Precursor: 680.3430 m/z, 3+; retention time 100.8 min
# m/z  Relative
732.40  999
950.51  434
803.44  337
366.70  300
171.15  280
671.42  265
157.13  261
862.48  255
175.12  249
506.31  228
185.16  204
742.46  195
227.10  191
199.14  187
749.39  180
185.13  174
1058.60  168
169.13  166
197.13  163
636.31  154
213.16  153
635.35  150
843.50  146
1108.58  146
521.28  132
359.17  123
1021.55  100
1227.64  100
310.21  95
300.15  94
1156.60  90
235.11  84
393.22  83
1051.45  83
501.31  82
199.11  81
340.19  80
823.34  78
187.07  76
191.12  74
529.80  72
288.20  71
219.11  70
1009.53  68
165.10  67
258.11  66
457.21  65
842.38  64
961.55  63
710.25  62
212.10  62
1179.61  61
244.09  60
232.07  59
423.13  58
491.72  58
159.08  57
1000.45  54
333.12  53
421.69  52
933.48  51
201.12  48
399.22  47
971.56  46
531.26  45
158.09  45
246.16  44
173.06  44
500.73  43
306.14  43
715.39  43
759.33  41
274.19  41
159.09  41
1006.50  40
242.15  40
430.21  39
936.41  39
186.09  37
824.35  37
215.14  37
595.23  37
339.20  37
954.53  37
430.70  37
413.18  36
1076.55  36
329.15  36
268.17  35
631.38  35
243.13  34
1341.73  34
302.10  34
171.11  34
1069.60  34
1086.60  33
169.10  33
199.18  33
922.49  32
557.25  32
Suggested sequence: VVC[+57.0215]ATGNGTASAFAPEIFAR, fairly confident
Theoretical neutral mass: 2037.9942 Da | Error: +6.3 ppm | Intensity explained: 41% | Cleavages seen: 15 of 19 | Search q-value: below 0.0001 | Taxon: Ruegeria pomeroyi | Order taken from the database: G6-T9
Peak assignments:
  175.12 y1
  246.16 y2
  393.22 y3
  506.31 y4
  635.35 y5
  732.40 y6
  366.70 y6++
  803.44 y7
  950.51 y8
  1021.55 y9
  1108.58 y10
  1179.61 y11
  199.14 b2
  359.17 b3
  430.21 b4
  531.26 b5
  158.09 y1-NH3
  933.48 y8-NH3
  842.38 b9-H2O
  1000.45 b11-H2O
  171.15 a2
  306.14 internal SAF
  333.12 internal C[+57.0215]AT
  340.19 internal PEI
Likely co-fragmented peptide: VLADLEGANADQTAGINIVR (3+), giving b2 213.16, y2 274.19, b4 399.22, y4 501.31, y6 671.42, y7 742.46, y8 843.50, y9 971.56

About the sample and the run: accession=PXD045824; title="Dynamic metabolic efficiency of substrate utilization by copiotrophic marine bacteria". Organisms in this study: Alteromonas macleodii and Ruegeria pomeroyi DSS-3. Two copiotrophic marine bacteria, Ruegeria pomeroyi DSS-3 and Alteromonas macleodii MIT1002, were grown in batch culture on glucose, acetate, or both at equal carbon equivalents. Growth, uptake, respiration and gene and protein expression were followed through the growth cycle to understand determinants of bacterial growth and carbon use efficiency. Proteomes of biological triplicates were measured by label-free LC-MS/MS. Sample details: strain: DSS-3; material: cells; medium: glucose + acetate. For digestion, trypsin was used. Measured on Orbitrap Fusion.